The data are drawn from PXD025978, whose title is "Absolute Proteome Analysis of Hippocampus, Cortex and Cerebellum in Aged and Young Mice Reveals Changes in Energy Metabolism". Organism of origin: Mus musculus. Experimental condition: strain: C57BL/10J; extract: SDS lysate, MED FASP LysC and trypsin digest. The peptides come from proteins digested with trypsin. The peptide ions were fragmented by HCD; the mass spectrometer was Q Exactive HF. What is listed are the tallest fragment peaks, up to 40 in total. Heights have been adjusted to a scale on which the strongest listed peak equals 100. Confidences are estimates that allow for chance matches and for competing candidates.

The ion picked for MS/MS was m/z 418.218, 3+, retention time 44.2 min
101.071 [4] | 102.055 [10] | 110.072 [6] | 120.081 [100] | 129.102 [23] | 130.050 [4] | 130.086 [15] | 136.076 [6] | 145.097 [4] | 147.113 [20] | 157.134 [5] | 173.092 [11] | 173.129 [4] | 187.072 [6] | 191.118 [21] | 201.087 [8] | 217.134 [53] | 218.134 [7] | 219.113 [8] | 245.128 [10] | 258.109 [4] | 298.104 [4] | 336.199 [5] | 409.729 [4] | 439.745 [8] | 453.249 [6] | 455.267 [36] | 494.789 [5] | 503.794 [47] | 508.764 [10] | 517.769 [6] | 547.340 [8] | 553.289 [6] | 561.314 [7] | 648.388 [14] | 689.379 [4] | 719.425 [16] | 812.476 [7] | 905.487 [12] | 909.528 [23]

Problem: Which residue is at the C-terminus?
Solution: That is lysine (K).

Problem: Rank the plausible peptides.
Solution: FAEGEATLRMK - 99%

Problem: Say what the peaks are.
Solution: y1 = 147.11, y4 = 547.34, y5 = 648.39, y6 = 719.43, y8 = 905.49, y8^2 = 453.25, y9^2 = 517.77, y10^2 = 553.29, b2 = 219.11, y1-H2O = 129.10, y1-NH3 = 130.09, y9-H2O^2 = 508.76, a2 = 191.12, int AT-CO = 145.10, int AT = 173.09, int EG = 187.07, int AE = 201.09, int AEG = 258.11, E immonium = 102.06, F immonium = 120.08